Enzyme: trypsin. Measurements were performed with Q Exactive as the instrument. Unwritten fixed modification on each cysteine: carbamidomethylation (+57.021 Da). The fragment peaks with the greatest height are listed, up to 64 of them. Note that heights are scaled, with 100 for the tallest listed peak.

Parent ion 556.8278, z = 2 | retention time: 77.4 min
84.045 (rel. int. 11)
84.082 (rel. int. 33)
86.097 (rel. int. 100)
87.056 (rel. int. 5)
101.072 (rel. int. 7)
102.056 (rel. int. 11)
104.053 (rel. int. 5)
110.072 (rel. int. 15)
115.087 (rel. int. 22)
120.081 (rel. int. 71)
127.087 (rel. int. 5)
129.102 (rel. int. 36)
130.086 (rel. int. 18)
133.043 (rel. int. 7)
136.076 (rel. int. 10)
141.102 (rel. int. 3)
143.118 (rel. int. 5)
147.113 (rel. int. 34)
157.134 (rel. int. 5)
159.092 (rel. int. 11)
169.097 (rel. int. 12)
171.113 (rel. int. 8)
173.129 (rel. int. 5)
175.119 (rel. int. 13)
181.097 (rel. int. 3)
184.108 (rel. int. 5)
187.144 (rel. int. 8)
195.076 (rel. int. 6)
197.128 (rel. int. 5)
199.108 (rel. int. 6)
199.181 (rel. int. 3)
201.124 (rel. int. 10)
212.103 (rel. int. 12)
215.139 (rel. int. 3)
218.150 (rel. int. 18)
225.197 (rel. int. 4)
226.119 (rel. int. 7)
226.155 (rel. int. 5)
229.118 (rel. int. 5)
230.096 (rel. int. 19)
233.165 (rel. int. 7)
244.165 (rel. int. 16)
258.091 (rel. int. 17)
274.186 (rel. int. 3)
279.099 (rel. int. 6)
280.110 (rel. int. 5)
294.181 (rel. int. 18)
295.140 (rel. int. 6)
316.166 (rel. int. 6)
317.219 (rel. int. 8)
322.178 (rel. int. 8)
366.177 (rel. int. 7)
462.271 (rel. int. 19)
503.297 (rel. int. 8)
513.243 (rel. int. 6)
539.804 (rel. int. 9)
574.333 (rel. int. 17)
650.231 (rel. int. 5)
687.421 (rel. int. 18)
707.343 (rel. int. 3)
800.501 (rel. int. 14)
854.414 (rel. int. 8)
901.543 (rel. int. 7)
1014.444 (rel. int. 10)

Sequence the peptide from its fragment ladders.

Neutral mass 1111.641 Da (precursor m/z 556.8278, 2+).

y ladder (C-terminus first), start = water + proton (19.018):
y1 147.113: +128.095 = K
y2 218.150: +71.037 = A
y3 317.219: +99.069 = V
y4 503.297: +186.078 = W
y5 574.333: +71.036 = A
y6 687.421: +113.088 = L/I
y7 800.501: +113.080 = L/I
y8 901.543: +101.042 = T
The whole peptide (MH+) lies 211.11 above the last y ion, matching a gap that may be N + P (this step gives no order)

The steps fix [211.11 Da]TLLAWVAK, where a mass stands for residues that they leave open. Read L as L or I.

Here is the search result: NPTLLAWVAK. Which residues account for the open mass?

NP weighs 211.096, for the gap of 211.11.
Total: 1111.639 Da calculated, 1111.641 Da from the precursor.

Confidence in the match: very high
Assignments: {"Imm-K-NH3": 84.082, "Imm-L/I": 86.097, "a1": 87.056, "y1-H2O": 129.102, "y1-NH3": 130.086, "y1": 147.113, "Imm-W": 159.092, "a2": 184.108, "b2-NH3": 195.076, "y2-NH3": 201.124, "b2": 212.103, "y2": 218.150, "b3-H2O": 295.140, "y3": 317.219, "y4": 503.297, "y5": 574.333, "y6": 687.421, "y7": 800.501, "y8": 901.543}